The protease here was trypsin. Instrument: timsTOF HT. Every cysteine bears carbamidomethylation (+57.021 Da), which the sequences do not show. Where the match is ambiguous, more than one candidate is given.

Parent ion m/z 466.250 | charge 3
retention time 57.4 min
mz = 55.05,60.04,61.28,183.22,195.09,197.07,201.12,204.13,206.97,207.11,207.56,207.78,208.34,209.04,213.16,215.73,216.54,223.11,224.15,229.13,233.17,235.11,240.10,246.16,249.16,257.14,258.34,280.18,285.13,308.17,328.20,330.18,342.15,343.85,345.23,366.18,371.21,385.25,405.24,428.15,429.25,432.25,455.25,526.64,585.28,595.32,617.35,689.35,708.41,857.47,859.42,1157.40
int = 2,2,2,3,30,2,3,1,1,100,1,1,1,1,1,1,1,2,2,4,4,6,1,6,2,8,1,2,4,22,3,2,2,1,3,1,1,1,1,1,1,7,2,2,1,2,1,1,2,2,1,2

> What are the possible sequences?
SFLGHFIYSVAR
How sure: 0.99

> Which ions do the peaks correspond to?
{"207.11": "a(2)", "229.13": "y(2)-NH3", "235.11": "b(2)", "246.16": "y(2)", "308.17": "LGH internal", "328.20": "y(3)-NH3", "330.18": "b(3)-H2O", "345.23": "y(3)", "432.25": "y(4)", "595.32": "y(5)", "689.35": "b(6)", "708.41": "y(6)"}

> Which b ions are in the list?
b2 and b6.

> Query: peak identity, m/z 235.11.
m/z 235.11 corresponds to b(2), i.e. the first 2 residues (SF), charge 1+.

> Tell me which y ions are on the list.
y2, y3, y4, y5 and y6.